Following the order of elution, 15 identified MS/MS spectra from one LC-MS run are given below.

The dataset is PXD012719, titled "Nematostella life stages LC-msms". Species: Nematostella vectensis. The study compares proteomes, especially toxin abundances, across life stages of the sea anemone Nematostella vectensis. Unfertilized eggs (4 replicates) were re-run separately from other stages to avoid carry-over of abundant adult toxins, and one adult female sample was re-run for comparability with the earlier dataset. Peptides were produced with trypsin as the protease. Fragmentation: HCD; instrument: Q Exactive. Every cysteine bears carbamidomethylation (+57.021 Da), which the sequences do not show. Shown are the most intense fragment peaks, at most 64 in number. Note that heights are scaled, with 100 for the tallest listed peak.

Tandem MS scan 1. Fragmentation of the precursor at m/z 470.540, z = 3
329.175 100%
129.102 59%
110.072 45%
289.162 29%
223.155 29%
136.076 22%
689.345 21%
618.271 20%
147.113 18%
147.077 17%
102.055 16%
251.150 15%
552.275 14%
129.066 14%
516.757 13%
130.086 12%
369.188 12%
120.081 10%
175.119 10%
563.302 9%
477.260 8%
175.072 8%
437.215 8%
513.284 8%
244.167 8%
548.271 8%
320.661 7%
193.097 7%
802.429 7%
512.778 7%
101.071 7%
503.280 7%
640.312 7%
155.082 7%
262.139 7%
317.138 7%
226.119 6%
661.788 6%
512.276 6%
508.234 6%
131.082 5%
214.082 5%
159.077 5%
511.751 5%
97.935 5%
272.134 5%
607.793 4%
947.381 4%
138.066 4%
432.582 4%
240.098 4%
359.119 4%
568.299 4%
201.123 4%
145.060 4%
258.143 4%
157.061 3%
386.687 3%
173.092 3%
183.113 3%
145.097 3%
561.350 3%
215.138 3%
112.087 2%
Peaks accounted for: 175.119 (y1 +R), 289.162 (y2 +N), 329.175 (y5++ +PRD), 386.687 (y6++ +D), 508.234 (y8++ +QD), 618.271 (y10++ +GY), 661.788 (y11++ +S), 175.072 (b2 +SS), 272.134 (y2-NH3), 640.312 (y5-NH3), 320.661 (y5-NH3++), 157.061 (b2-H2O), 214.082 (b3-H2O), 147.077 (a2), 359.119 (int(QDD)), 369.188 (int(DPR)), 101.071 (immonium Q), 112.087 (immonium R-NH3), 136.076 (immonium Y)
Leading candidate: SSGYQDDPRDNR, probability 0.99
Modifications: none

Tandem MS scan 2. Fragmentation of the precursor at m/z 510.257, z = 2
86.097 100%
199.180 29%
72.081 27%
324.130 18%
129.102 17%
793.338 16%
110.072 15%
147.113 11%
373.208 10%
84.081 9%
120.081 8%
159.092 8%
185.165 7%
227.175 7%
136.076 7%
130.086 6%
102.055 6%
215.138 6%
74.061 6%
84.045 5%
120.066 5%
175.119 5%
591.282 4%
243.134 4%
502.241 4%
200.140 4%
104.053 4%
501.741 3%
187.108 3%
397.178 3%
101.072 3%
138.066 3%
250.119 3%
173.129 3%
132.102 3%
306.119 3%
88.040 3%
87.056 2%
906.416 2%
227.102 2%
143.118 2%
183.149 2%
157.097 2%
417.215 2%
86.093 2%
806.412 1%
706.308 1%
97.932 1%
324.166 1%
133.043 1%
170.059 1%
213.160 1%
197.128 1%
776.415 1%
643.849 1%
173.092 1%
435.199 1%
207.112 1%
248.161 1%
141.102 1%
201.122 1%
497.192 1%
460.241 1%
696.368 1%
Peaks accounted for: 147.113 (y1 +K), 373.208 (y3 +PE), 460.241 (y4 +S), 591.282 (y5 +M), 706.308 (y6 +D), 793.338 (y7 +S), 397.178 (y7++), 906.416 (y8 +L), 227.175 (b2 +LL), 129.102 (y1-H2O), 130.086 (y1-NH3), 199.180 (a2), 501.741 (precursor-NH3++), 173.129 (int(LS-CO)), 201.122 (int(LS)), 227.102 (int(PE)), 84.045 (immonium E-H2O), 84.081 (immonium K-NH3), 86.097 (immonium L/I), 88.040 (immonium D), 102.055 (immonium E), 104.053 (immonium M), 502.241 (precursor-NH3++ isotope)
Leading candidate: LLSDMSPEK, probability 0.99
Modifications: none

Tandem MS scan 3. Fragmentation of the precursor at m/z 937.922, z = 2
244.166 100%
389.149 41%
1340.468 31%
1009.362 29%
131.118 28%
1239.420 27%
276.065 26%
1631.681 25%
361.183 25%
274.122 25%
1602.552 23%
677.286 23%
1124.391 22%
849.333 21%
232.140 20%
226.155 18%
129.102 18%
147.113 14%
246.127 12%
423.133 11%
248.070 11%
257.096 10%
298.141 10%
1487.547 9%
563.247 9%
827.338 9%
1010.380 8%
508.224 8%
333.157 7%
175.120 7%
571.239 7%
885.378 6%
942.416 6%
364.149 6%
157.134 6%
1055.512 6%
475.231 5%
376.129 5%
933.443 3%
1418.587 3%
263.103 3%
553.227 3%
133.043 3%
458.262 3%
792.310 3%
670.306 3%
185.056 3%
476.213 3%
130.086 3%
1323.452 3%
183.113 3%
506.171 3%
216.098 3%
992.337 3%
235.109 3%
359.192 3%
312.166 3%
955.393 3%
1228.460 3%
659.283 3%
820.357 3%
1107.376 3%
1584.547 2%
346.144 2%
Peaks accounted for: 147.113 (y1 +K), 244.166 (y2 +P), 359.192 (y3 +D), 458.262 (y4 +V), 820.357 (y7 +CSD), 933.443 (y8 +L), 248.070 (b2 +SC), 376.129 (b3 +Q), 942.416 (b8), 1631.681 (b14), 129.102 (y1-H2O), 130.086 (y1-NH3), 226.155 (y2-H2O), 659.283 (b6-H2O), 133.043 (immonium C(cam))
Leading candidate: SCQSTIQHLCSDVDPK, probability 0.99
Modifications: only the fixed ones

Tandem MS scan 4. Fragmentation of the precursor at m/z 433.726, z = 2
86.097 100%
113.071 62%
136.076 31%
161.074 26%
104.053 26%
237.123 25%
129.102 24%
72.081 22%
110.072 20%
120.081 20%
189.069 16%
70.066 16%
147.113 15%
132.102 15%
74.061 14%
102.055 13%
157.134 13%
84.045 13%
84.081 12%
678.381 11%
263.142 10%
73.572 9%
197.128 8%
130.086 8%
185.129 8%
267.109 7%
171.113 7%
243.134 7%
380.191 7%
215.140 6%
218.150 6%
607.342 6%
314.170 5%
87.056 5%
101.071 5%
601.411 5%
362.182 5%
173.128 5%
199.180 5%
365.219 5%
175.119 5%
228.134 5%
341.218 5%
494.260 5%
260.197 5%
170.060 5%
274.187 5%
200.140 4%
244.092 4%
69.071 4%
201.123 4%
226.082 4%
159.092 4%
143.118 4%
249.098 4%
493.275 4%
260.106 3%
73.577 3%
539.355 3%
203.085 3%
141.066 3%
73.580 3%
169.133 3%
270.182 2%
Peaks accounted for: 147.113 (y1 +K), 218.150 (y2 +A), 365.219 (y3 +F), 494.260 (y4 +E), 607.342 (y5 +I), 678.381 (y6 +A), 189.069 (b2 +GM), 260.106 (b3 +A), 129.102 (y1-H2O), 130.086 (y1-NH3), 200.140 (y2-H2O), 201.123 (y2-NH3), 161.074 (a2), 314.170 (int(AIE)), 84.045 (immonium E-H2O), 84.081 (immonium K-NH3), 86.097 (immonium L/I), 102.055 (immonium E), 104.053 (immonium M), 120.081 (immonium F)
Leading candidate: GMAIEFAK, probability 0.99
Modifications: none

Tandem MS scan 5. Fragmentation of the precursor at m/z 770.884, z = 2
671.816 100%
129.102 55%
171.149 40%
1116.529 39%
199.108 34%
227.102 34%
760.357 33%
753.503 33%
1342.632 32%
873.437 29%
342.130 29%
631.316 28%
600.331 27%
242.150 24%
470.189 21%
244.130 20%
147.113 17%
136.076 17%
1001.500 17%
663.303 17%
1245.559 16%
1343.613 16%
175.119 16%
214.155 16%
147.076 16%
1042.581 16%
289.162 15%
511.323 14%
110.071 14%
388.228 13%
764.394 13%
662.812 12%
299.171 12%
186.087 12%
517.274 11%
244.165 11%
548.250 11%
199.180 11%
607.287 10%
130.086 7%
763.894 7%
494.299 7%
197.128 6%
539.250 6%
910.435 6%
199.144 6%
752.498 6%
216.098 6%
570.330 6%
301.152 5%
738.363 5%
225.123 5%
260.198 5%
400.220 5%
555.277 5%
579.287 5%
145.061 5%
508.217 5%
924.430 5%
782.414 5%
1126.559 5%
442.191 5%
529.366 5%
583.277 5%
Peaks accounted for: 175.119 (y1 +R), 289.162 (y2 +N), 388.228 (y3 +V), 517.274 (y4 +E), 631.316 (y5 +N), 760.357 (y6 +E), 873.437 (y7 +L), 1001.500 (y8 +Q), 1116.529 (y9 +D), 1245.559 (y10 +E), 1342.632 (y11 +P), 671.816 (y11++), 199.144 (b2 +VV), 662.812 (y11-H2O++), 663.303 (y11-NH3++), 171.149 (a2), 197.128 (int(VP)), 199.108 (int(PE-CO)), 214.155 (int(QL-CO)), 227.102 (int(PE)), 242.150 (int(QL)), 342.130 (int(PED)), 470.189 (int(PEDQ))
Leading candidate: VVPEDQLENEVNR, probability 0.99
Modifications: none

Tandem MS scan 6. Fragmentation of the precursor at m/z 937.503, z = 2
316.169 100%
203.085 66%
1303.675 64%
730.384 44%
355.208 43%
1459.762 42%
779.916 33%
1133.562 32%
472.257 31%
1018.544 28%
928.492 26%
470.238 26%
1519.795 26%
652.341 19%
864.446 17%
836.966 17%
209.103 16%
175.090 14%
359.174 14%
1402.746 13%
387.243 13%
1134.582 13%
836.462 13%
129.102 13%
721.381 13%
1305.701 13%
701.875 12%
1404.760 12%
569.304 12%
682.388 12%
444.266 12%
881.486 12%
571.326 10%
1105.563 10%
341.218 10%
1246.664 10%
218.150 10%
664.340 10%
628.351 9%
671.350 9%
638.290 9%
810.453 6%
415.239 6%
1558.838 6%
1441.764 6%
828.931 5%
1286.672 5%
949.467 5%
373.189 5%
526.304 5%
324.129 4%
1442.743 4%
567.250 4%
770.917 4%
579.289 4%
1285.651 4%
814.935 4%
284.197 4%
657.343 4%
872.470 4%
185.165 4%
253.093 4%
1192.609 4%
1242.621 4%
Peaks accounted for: 218.150 (y2 +AK), 355.208 (y3 +H), 470.238 (y4 +D), 569.304 (y5 +V), 682.388 (y6 +L), 810.453 (y7 +Q), 881.486 (y8 +A), 1018.544 (y9 +H), 1133.562 (y10 +D), 1246.664 (y11 +I), 1303.675 (y12 +G), 652.341 (y12++), 1402.746 (y13 +V), 701.875 (y13++), 1459.762 (y14 +G), 730.384 (y14++), 1558.838 (y15 +V), 779.916 (y15++), 836.462 (y16++ +L), 203.085 (b2 +MA), 316.169 (b3 +L), 415.239 (b4 +V), 472.257 (b5 +G), 571.326 (b6 +V), 628.351 (b7 +G), 1192.609 (b12), 1305.701 (b13 +L), 1404.760 (b14 +V), 1519.795 (b15 +D), 828.931 (b16++ +H), 864.446 (b17++ +A), 129.102 (y1-H2O), 1285.651 (y12-H2O), 1441.764 (y14-H2O), 1442.743 (y14-NH3), 721.381 (y14-H2O++), 770.917 (y15-H2O++), 175.090 (a2), 387.243 (a4), 444.266 (a5), 928.492 (precursor-H2O++), 209.103 (int(HA)), 253.093 (int(DH)), 284.197 (int(ALV)), 324.129 (int(DHA)), 341.218 (int(QLV)), 836.966 (y16++ isotope)
Leading candidate: MALVGVGIDHAQLVDHAK, probability 0.99
Modifications: none

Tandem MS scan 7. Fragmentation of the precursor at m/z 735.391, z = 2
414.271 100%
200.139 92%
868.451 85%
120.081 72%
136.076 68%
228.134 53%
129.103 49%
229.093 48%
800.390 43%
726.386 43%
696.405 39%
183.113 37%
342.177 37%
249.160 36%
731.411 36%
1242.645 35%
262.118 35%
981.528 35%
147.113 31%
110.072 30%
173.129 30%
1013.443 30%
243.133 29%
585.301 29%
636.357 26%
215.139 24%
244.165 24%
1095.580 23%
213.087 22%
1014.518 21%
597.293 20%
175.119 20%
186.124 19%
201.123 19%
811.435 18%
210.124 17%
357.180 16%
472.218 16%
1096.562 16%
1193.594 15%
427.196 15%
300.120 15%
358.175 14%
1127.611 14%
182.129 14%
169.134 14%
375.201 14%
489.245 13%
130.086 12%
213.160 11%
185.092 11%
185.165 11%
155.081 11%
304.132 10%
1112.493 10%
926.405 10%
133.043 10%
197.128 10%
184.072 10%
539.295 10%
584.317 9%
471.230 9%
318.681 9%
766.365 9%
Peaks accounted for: 147.113 (y1 +K), 414.271 (y4 +PGL), 696.405 (y8), 811.435 (y9 +D), 868.451 (y10 +G), 981.528 (y11 +L), 1095.580 (y12 +N), 1242.645 (y13 +F), 228.134 (b2 +QV), 375.201 (b3 +F), 489.245 (b4 +N), 129.103 (y1-H2O), 130.086 (y1-NH3), 539.295 (y12-H2O++), 210.124 (b2-H2O), 358.175 (b3-NH3), 471.230 (b4-H2O), 472.218 (b4-NH3), 584.317 (b5-H2O), 585.301 (b5-NH3), 200.139 (a2), 726.386 (precursor-H2O++), 155.081 (int(GP)), 262.118 (int(FN)), 120.081 (immonium F)
Leading candidate: QVFNLGDGGPAPGLK, probability 0.99
Modifications: none

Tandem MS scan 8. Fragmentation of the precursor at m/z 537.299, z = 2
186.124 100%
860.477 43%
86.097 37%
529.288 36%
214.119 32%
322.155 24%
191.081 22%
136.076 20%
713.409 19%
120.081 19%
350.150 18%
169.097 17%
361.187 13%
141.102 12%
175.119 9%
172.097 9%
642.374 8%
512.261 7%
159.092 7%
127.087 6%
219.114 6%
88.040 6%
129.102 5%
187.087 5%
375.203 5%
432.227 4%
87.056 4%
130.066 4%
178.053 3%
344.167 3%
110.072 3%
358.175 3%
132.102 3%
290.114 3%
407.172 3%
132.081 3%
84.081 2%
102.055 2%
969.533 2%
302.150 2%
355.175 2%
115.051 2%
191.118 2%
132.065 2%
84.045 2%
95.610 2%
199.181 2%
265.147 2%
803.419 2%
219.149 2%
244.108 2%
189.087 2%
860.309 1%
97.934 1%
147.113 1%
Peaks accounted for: 175.119 (y1 +R), 529.288 (y4 +PAW), 265.147 (y4++), 642.374 (y5 +I), 860.477 (y7 +FA), 214.119 (b2 +NV), 361.187 (b3 +F), 432.227 (b4 +A), 512.261 (y4-NH3), 87.056 (a1), 186.124 (a2), 141.102 (int(PA-CO)), 169.097 (int(PA)), 191.118 (int(FA-CO)), 219.114 (int(FA)), 355.175 (int(PAW)), 86.097 (immonium L/I), 120.081 (immonium F), 159.092 (immonium W)
Leading candidate: NVFAIPAWR, probability 0.99
Modifications: none

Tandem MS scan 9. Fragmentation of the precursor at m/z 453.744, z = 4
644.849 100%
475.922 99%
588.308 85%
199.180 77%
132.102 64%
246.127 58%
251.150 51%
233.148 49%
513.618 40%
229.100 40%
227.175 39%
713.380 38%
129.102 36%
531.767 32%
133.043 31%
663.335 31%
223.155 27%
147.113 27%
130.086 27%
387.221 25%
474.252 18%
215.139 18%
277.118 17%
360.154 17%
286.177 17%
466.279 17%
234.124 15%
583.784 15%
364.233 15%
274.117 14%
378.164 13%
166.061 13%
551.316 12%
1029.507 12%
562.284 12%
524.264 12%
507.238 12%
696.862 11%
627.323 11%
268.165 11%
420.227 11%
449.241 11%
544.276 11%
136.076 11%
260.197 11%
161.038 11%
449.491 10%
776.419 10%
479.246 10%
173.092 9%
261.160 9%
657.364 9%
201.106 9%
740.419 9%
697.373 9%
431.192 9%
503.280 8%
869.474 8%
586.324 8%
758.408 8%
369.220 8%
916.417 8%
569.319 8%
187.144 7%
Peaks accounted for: 147.113 (y1 +K), 260.197 (y2 +L), 420.227 (y3 +C), 474.252 (y7++), 531.767 (y8++ +D), 588.308 (y9++ +L), 644.849 (y10++ +L), 713.380 (y11++ +H), 475.922 (y11+++), 513.618 (y12+++ +L), 551.316 (y13+++ +L), 524.264 (b4), 696.862 (b11++), 129.102 (y1-H2O), 130.086 (y1-NH3), 133.043 (a1), 246.127 (a2), 449.241 (precursor-H2O++++), 449.491 (precursor-NH3++++), 199.180 (int(LL-CO)), 223.155 (int(LH-CO)), 227.175 (int(LL)), 251.150 (int(LH)), 364.233 (int(LLH))
Leading candidate: CLLHLLDRLEECLK, probability 0.99
Modifications: only the fixed ones

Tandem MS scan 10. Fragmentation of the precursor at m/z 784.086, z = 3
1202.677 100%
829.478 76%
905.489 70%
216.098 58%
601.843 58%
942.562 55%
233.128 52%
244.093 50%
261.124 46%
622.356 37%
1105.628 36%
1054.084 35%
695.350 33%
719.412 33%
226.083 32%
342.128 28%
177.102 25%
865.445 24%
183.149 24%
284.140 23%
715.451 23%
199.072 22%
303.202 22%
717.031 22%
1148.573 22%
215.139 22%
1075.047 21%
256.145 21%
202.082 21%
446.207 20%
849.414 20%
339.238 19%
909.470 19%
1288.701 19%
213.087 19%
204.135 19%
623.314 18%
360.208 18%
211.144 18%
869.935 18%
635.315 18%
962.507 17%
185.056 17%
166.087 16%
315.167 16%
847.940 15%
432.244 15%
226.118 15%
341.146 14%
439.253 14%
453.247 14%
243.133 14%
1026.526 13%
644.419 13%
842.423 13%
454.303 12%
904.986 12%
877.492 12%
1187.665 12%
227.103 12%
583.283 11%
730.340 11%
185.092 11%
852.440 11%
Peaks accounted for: 204.135 (y2 +GK), 303.202 (y3 +V), 432.244 (y4 +E), 829.478 (y8), 942.562 (y9 +I), 1105.628 (y10 +Y), 1202.677 (y11 +P), 601.843 (y11++), 1054.084 (y19++), 244.093 (b2 +NE), 341.146 (b3 +P), 865.445 (b8), 1148.573 (b10 +PW), 623.314 (b11++ +P), 847.940 (y15-NH3++), 226.083 (b2-H2O), 216.098 (a2), 183.149 (int(PL-CO)), 211.144 (int(PL)), 215.139 (int(LE-CO)), 227.103 (int(EP)), 233.128 (int(PY-CO)), 243.133 (int(LE)), 256.145 (int(PW-CO)), 261.124 (int(PY)), 284.140 (int(PW)), 339.238 (int(PLK)), 622.356 (int(PLKGPE))
Leading candidate: NEPLKGPEPWPYIGNLLEVGK, probability 0.99
Modifications: none

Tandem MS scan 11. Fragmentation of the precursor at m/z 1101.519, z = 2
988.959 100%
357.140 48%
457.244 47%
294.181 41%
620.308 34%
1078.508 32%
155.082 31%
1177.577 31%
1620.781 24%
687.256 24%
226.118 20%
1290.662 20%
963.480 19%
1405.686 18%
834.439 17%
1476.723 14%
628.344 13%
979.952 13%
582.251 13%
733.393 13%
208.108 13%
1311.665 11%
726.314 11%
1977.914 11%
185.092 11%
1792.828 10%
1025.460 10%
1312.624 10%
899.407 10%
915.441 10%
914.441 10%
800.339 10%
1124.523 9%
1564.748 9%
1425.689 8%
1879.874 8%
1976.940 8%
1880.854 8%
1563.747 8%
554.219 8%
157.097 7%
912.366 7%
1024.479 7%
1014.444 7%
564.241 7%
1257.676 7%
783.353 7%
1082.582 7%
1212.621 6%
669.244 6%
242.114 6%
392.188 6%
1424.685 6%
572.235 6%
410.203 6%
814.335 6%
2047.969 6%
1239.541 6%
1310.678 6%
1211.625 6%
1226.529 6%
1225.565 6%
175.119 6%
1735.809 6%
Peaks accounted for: 294.181 (y2 +FK), 457.244 (y3 +Y), 620.308 (y4 +Y), 733.393 (y5 +L), 834.439 (y6 +T), 963.480 (y7 +E), 1078.508 (y8 +D), 1177.577 (y9 +V), 1290.662 (y10 +I), 1405.686 (y11 +D), 1476.723 (y12 +A), 1563.747 (y13 +S), 1620.781 (y14 +G), 1735.809 (y15 +D), 1792.828 (y16 +G), 1879.874 (y17 +S), 988.959 (y18++ +P), 1024.479 (y19++ +A), 155.082 (b2 +GP), 226.118 (b3 +A), 410.203 (b5 +PS), 582.251 (b7 +GD), 912.366 (b11), 1025.460 (b12 +I), 1124.523 (b13 +V), 1239.541 (b14 +D), 979.952 (y18-H2O++), 208.108 (b3-H2O), 392.188 (b5-H2O), 564.241 (b7-H2O), 157.097 (int(PS-CO)), 185.092 (int(PS)), 242.114 (int(PSG)), 357.140 (int(PSGD)), 1564.748 (y13 isotope)
Leading candidate: GPAPSGDGSADIVDETLYYFK, probability 0.99
Modifications: none

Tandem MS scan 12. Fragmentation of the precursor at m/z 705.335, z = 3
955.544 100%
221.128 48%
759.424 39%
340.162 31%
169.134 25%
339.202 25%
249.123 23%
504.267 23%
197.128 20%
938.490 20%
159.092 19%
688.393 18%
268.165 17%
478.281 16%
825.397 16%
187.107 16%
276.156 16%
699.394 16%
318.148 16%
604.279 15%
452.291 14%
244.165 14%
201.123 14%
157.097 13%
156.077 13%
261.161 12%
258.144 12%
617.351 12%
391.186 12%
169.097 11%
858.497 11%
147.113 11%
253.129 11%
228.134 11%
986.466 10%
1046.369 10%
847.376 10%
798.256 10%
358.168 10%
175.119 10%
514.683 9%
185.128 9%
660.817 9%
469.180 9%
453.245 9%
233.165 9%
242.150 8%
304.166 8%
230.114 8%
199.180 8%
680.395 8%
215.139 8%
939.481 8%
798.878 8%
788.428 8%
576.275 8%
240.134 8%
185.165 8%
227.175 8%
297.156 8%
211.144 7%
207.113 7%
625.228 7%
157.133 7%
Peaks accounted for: 147.113 (y1 +K), 276.156 (y2 +E), 391.186 (y3 +D), 504.267 (y4 +L), 617.351 (y5 +I), 688.393 (y6 +A), 759.424 (y7 +A), 858.497 (y8 +V), 955.544 (y9 +P), 478.281 (y9++), 825.397 (y14++), 249.123 (b2 +TF), 625.228 (b5 +TDC), 1046.369 (b8 +FNC), 258.144 (y2-H2O), 221.128 (a2), 242.150 (int(VAA)), 268.165 (int(PVA)), 339.202 (int(PVAA))
Leading candidate: TFTDCFNCLPVAAILDEK, probability 0.99
Modifications: only the fixed ones

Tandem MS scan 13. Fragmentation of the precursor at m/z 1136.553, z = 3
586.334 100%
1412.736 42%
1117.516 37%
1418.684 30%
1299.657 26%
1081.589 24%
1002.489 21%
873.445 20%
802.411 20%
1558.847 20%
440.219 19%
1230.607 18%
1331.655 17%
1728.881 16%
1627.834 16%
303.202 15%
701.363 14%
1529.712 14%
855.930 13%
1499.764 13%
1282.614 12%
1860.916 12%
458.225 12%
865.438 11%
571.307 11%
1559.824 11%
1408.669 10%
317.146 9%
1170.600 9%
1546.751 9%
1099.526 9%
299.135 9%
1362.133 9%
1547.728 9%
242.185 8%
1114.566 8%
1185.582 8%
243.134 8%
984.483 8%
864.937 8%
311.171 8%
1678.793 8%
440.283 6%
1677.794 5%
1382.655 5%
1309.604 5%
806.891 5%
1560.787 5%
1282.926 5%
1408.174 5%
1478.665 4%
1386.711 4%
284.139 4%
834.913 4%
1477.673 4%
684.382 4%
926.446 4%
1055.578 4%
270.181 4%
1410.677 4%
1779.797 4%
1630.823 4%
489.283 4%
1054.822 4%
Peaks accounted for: 303.202 (y3 +GVK), 489.283 (y4 +W), 586.334 (y5 +P), 701.363 (y6 +D), 802.411 (y7 +T), 873.445 (y8 +A), 1002.489 (y9 +E), 1117.516 (y10 +D), 1230.607 (y11 +L), 458.225 (b4), 571.307 (b5 +I), 684.382 (b6 +L), 1055.578 (b9 +SQR), 1170.600 (b10 +D), 1299.657 (b11 +E), 1412.736 (b12 +I), 1499.764 (b13 +S), 1627.834 (b14 +Q), 1728.881 (b15 +T), 864.937 (b15++), 984.483 (y9-H2O), 311.171 (b3-H2O), 440.219 (b4-H2O), 1282.614 (b11-NH3), 855.930 (b15-H2O++), 243.134 (int(EI)), 284.139 (int(PW)), 299.135 (int(SQT-H2O)), 317.146 (int(SQT)), 865.438 (b15++ isotope)
Leading candidate: NLTEILSQRDEISQTM(+15.99)QSSLDEATDPWGVK, probability 0.99
Modifications: oxidation on M16

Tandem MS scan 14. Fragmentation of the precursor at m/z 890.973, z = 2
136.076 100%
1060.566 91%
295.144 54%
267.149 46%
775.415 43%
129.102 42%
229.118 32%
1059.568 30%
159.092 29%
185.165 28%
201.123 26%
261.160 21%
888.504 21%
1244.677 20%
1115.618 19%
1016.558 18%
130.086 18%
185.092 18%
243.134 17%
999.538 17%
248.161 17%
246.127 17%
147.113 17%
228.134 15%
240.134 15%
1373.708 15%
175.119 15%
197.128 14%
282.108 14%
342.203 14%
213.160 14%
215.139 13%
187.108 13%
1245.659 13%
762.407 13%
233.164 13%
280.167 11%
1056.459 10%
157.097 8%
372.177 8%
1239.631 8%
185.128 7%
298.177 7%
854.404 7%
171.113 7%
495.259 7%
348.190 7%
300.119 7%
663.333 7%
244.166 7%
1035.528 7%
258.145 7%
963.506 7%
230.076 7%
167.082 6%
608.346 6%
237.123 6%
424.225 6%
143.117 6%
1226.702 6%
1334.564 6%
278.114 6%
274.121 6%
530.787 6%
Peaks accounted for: 147.113 (y1 +K), 248.161 (y2 +T), 775.415 (y7), 888.504 (y8 +I), 1016.558 (y9 +Q), 1115.618 (y10 +V), 1244.677 (y11 +E), 1373.708 (y12 +E), 295.144 (b2 +FF), 129.102 (y1-H2O), 130.086 (y1-NH3), 999.538 (y9-NH3), 267.149 (a2), 342.203 (int(DLL)), 372.177 (int(LEE))
Leading candidate: FFLEEVQIGEDLLTK, probability 0.99
Modifications: none

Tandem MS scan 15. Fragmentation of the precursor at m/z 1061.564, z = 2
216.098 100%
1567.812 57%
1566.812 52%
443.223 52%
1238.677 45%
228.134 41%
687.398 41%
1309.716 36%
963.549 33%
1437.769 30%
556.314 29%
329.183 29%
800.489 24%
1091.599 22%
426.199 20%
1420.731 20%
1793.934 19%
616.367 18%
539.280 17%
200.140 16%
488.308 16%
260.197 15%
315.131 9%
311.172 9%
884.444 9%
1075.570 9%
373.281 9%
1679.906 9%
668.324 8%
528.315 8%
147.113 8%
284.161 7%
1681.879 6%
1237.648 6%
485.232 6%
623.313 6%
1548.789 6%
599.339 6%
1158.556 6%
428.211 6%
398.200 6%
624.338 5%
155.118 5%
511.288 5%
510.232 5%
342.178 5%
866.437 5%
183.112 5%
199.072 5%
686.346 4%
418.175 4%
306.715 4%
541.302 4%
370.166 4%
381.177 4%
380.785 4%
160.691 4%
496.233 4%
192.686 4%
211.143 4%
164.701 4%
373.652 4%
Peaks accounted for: 147.113 (y1 +K), 260.197 (y2 +L), 373.281 (y3 +I), 488.308 (y4 +D), 616.367 (y5 +Q), 687.398 (y6 +A), 800.489 (y7 +L), 963.549 (y8 +Y), 1091.599 (y9 +Q), 1238.677 (y10 +F), 1309.716 (y11 +A), 1437.769 (y12 +Q), 1566.812 (y13 +E), 1679.906 (y14 +I), 1793.934 (y15 +N), 216.098 (b2 +TN), 329.183 (b3 +I), 443.223 (b4 +N), 556.314 (b5 +I), 884.444 (b8 +EQA), 599.339 (y5-NH3), 1420.731 (y12-NH3), 1548.789 (y13-H2O), 199.072 (b2-NH3), 311.172 (b3-H2O), 426.199 (b4-NH3), 539.280 (b5-NH3), 668.324 (b6-NH3), 866.437 (b8-H2O), 528.315 (a5), 200.140 (int(NI-CO)), 228.134 (int(NI)), 315.131 (int(AQD)), 342.178 (int(NIN)), 428.211 (int(LAQD)), 485.232 (int(NIEQ)), 510.232 (int(AFQY)), 1567.812 (y13 isotope)
Leading candidate: TNINIEQAFQYLAQDILK, probability 0.99
Modifications: none